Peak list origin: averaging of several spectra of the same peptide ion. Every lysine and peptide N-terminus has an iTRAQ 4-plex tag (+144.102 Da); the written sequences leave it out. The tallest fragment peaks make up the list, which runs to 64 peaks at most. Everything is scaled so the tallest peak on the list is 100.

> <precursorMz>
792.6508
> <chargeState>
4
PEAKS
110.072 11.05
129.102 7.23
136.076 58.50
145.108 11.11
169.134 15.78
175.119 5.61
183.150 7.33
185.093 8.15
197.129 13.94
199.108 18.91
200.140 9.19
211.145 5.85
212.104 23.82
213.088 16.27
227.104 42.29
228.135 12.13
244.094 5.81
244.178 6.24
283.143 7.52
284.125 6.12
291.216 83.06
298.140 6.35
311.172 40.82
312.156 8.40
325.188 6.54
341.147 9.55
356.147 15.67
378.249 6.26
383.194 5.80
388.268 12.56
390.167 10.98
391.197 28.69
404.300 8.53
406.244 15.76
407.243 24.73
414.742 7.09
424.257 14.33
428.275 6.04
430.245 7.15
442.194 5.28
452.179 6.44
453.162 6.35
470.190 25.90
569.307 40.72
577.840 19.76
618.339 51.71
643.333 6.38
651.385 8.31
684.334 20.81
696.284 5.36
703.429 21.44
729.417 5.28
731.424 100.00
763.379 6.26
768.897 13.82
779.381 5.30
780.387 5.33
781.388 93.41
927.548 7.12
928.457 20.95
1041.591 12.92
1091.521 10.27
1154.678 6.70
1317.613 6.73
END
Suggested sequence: VYPNIPVNLLNPEENPEYFPDYDK
Confidence in the match: confident
Modifications: only the fixed ones
Chemical formula: C142[13C]6H215N31[15N]2O44
Residues whose order the peaks leave open: P3-N4, P6-V7, L10-N15, P16-E17
Assigned peaks: 291.216 -> y1+; 406.244 -> y2+; 569.307 -> y3+; 684.334 -> y4+; 781.388 -> y5+; 391.197 -> y5++; 928.457 -> y6+; 1091.521 -> y7+; 1317.613 -> y9+; 244.178 -> b1+; 407.243 -> b2+; 618.339 -> b4+; 731.424 -> b5+; 927.548 -> b7+; 1041.591 -> b8+; 1154.678 -> b9+; 763.379 -> y5-H2O+; 703.429 -> a5+; 169.134 -> int(PV-CO); 183.150 -> int(IP-CO); 185.093 -> int(PD-CO); 197.129 -> int(PV); 199.108 -> int(PE-CO); 200.140 -> int(NI-CO); 211.145 -> int(IP); 212.104 -> int(PN); 213.088 -> int(PD); 227.104 -> int(PE); 228.135 -> int(NI); 244.094 -> int(EN); 311.172 -> int(PVN); 325.188 -> int(PNI); 341.147 -> int(NPE); 356.147 -> int(PEE); 390.167 -> int(PEY); 424.257 -> int(NIPV); 470.190 -> int(NPEE); 651.385 -> int(PVNLLN); 696.284 -> int(PEENPE); 136.076 -> immonium Y; 145.108 -> cleaved tag

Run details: The sample under study is from Plasmodium falciparum. Ion dissociation was performed by HCD.